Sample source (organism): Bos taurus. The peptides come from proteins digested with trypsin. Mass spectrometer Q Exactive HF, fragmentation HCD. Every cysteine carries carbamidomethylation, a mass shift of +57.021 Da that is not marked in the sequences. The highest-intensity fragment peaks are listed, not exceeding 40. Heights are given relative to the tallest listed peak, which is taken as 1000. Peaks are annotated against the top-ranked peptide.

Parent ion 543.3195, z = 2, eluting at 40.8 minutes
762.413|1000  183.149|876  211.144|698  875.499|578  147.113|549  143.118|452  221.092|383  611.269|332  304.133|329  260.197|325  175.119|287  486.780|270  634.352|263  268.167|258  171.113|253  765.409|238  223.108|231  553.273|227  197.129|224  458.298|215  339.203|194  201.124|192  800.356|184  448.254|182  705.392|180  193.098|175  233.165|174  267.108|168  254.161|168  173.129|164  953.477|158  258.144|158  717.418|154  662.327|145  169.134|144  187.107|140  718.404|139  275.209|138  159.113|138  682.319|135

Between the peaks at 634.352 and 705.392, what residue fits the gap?
Subtraction gives 71.040, which matches the residue mass of alanine (A) (71.037).

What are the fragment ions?
y1 +R	175.119
y4 +SSV	448.254
y6 +SV	634.352
y7 +A	705.392
y8 +G	762.413
y9 +L	875.499
y10²⁺ +P	486.780
b2 +LP	211.144
a2	183.149
int ASV	258.144
int PLG	268.167
int PLGA	339.203

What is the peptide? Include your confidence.
LPLGASVSSVR (confidence 99%)

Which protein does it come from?
SEC23-interacting protein (SEC23IP, A0AAA9TNE8), residues 715 to 725.